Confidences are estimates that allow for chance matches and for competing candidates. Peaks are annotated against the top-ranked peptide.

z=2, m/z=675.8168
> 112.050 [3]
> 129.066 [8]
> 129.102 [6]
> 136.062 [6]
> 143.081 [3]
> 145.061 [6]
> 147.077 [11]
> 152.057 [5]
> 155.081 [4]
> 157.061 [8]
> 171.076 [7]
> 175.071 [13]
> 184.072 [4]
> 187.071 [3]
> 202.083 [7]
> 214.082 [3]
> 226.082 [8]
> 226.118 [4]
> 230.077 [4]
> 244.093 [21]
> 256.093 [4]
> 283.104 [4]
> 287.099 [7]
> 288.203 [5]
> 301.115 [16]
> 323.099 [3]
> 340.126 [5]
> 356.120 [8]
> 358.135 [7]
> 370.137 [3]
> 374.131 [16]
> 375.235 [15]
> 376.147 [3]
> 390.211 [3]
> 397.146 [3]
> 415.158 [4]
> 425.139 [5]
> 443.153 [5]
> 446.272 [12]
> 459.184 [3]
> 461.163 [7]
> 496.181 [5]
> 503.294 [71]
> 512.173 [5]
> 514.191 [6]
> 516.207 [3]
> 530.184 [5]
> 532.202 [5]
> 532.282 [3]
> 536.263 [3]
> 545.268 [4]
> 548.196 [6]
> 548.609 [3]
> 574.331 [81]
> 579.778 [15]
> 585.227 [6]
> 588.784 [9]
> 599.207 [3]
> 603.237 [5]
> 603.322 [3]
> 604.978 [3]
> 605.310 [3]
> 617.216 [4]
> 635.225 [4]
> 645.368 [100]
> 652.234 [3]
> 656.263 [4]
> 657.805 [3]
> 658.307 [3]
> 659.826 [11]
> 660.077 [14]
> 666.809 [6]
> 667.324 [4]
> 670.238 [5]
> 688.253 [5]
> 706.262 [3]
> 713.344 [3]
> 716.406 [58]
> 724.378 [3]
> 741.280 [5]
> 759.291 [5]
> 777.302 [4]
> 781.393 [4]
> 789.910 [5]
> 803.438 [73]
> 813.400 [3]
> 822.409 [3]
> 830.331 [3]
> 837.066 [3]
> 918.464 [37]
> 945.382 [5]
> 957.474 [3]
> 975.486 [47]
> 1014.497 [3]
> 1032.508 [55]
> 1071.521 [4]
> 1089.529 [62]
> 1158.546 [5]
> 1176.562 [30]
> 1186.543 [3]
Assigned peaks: 288.203 y_2 +RL, 375.235 y_3 +S, 446.272 y_4 +A, 503.294 y_5 +G, 574.331 y_6 +A, 645.368 y_7 +A, 716.406 y_8 +A, 803.438 y_9 +S, 918.464 y_10 +D, 975.486 y_11 +G, 1032.508 y_12 +G, 1089.529 y_13 +G, 545.268 y_13++, 1176.562 y_14 +S, 588.784 y_14++, 175.071 b_2 +SS, 376.147 b_5 +SGG, 548.196 b_7 +GD, 635.225 b_8 +S, 706.262 b_9 +A, 777.302 b_10 +A, 957.474 y_11-H2O, 1014.497 y_12-H2O, 1071.521 y_13-H2O, 536.263 y_13-H2O++, 1158.546 y_14-H2O, 579.778 y_14-H2O++, 157.061 b_2-H2O, 244.093 b_3-H2O, 301.115 b_4-H2O, 358.135 b_5-H2O, 415.158 b_6-H2O, 530.184 b_7-H2O, 617.216 b_8-H2O, 688.253 b_9-H2O, 759.291 b_10-H2O, 830.331 b_11-H2O, 147.077 a_2, 666.809 prec-H2O++, 129.066 int(AG), 143.081 int(AA), 145.061 int(SG), 184.072 int(SGG-H2O), 202.083 int(SGG), 230.077 int(GGD), 287.099 int(GGGD)
Suggested sequence: SSSGGGDSAAAGASRL
Confidence in the match: near certain, 99%
Modified residues: none
Theoretical neutral mass: 1349.6171 Da
Precursor error: +1.4 ppm
Organism: Homo sapiens
Observed mass: 1349.619 Da
Stretches of unproven order: R15-L16

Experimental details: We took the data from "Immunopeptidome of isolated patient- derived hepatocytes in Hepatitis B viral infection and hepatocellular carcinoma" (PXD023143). The origin of the sample is Homo sapiens. The sample: extract: HLA-I bound peptides (immunoprecipitation). Digestion protocol: none (no protease). The spectra come from Orbitrap Fusion Lumos, and fragmentation was by HCD.